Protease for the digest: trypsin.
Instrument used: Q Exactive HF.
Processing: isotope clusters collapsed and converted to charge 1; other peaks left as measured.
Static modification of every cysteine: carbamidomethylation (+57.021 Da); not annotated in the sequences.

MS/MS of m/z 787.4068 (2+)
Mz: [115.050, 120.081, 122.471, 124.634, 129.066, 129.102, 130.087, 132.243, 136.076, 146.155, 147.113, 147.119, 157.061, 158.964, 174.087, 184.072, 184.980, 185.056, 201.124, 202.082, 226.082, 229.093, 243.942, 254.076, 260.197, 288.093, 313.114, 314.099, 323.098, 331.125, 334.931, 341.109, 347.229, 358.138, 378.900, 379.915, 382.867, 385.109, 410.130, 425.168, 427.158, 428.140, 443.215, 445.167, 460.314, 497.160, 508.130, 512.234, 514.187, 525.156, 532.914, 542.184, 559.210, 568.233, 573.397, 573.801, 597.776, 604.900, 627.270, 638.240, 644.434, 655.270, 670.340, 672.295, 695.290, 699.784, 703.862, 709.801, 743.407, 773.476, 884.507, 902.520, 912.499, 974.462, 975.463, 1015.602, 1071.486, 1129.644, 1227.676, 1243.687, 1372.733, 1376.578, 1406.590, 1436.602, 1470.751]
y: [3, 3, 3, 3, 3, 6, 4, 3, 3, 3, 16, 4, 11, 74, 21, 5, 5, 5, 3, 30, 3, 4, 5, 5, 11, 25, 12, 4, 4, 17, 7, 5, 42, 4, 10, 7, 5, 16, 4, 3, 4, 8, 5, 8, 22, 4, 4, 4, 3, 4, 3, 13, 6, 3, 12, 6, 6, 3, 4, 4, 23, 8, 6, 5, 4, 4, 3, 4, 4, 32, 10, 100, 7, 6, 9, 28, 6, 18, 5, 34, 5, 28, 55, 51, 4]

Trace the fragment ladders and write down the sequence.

The precursor sits at m/z 787.4068 with charge 2+, so the neutral mass is 1572.799 Da.

Reading the y ions from the C-terminus, with water plus a proton (19.018) as the start:
y1 147.113: +128.095 = K
y2 260.197: +113.084 = L/I
y3 347.229: +87.032 = S
y4 460.314: +113.085 = L/I
y5 573.397: +113.083 = L/I
y6 644.434: +71.037 = A
y7 773.476: +129.042 = E
y8 902.520: +129.044 = E
y9 1015.602: +113.082 = L/I
y10 1129.644: +114.042 = N
y11 1243.687: +114.043 = N
y12 1372.733: +129.046 = E
Difference between MH+ and the last y ion: 201.07 = maybe N + S; order not shown

b ladder, read from the N-terminal end, beginning with a proton (1.007):
b2 202.082: +201.075 = maybe N + S; order not shown
b3 331.125: +129.043 = E
b4 445.167: +114.042 = N
b5 559.210: +114.043 = N
b6 672.295: +113.085 = L/I

What the steps support is [gap 201.075]ENNLEEALLSLK; they leave the rest open. L stands for leucine or isoleucine, which have the same mass.

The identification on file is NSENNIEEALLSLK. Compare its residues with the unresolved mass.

- NS: calculated 201.075, observed 201.075
Whole peptide: calculated 1572.800 Da, measured 1572.799.

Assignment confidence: very strong
Annotated peaks: {"y1-H2O": 129.102, "y1-NH3": 130.087, "y1": 147.113, "a2": 174.087, "b2-H2O": 184.072, "b2-NH3": 185.056, "int LS": 201.124, "b2": 202.082, "int NN": 229.093, "y2": 260.197, "b3-H2O": 313.114, "b3-NH3": 314.099, "b3": 331.125, "y3": 347.229, "int ENN": 358.138, "b4-H2O": 427.158, "b4-NH3": 428.140, "int IEEA": 443.215, "b4": 445.167, "y4": 460.314, "b5-NH3": 542.184, "b5": 559.210, "y5": 573.397, "y6": 644.434, "b6-NH3": 655.270, "b6": 672.295, "y7": 773.476, "y8-H2O": 884.507, "y8": 902.520, "y9": 1015.602, "y10": 1129.644, "y11": 1243.687, "y12": 1372.733}